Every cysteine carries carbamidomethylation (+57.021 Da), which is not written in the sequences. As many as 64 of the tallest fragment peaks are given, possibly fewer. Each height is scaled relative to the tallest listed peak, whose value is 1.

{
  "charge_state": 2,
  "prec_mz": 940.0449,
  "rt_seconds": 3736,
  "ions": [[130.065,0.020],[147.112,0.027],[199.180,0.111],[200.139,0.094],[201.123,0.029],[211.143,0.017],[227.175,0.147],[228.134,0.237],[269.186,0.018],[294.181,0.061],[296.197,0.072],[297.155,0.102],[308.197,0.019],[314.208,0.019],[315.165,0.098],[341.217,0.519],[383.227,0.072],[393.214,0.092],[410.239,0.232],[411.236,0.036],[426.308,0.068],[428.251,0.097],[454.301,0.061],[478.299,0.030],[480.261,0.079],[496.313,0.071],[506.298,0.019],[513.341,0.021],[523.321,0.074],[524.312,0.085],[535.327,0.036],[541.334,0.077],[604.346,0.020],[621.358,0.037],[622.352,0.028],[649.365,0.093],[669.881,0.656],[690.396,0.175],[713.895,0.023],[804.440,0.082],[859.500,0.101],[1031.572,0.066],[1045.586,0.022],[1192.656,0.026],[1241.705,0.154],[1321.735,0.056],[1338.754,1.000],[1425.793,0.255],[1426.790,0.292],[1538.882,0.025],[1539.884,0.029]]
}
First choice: ILNLSPPLNLNPIWFK
Match confidence: 99%
Modifications: none | Formula: C92H143N21O21 | Calculated mass: 1878.0767 Da | Precursor error: -0.8 ppm | Intensity explained: 85% | Bond coverage: 11 of 15 | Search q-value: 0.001 | Protein's organism: Nezara viridula | Measured neutral mass: 1878.075 Da | Specificity: one end was not made by the enzyme | Residues the ladder does not order: P7-L8, N9-L10, P12-I13
What each peak is: 147.11: y1; 199.18: a2; 200.14: int(LN-CO); 201.12: int(LS); 211.14: int(PL); 227.18: b2; 228.13: int(LN); 294.18: y2; 297.16: int(NLS-H2O); 308.20: int(PPL); 315.17: int(NLS); 341.22: b3; 426.31: a4; 428.25: int(LNLS); 454.30: b4; 480.26: y3; 513.34: a5; 523.32: b5-H2O; 524.31: b5-NH3; 535.33: int(PPLNL); 541.33: b5; 621.36: y10 2+; 649.37: int(PPLNLN); 669.88: y11 2+; 690.40: y5; 804.44: y6; 1031.57: y8; 1241.71: y10; 1321.74: y11-NH3; 1338.75: y11; 1425.79: y12; 1426.79: y12 iso1; 1538.88: y13; 1539.88: y13 iso1

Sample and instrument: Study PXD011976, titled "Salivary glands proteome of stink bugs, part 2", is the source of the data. Species sampled: Nezara viridula. Experimental condition: material: salivary glands; sex and stage: mature female; extract: soluble protein extract, trypsin digest. Enzyme used for proteolysis: trypsin. Mass spectrometer used: Q Exactive Plus.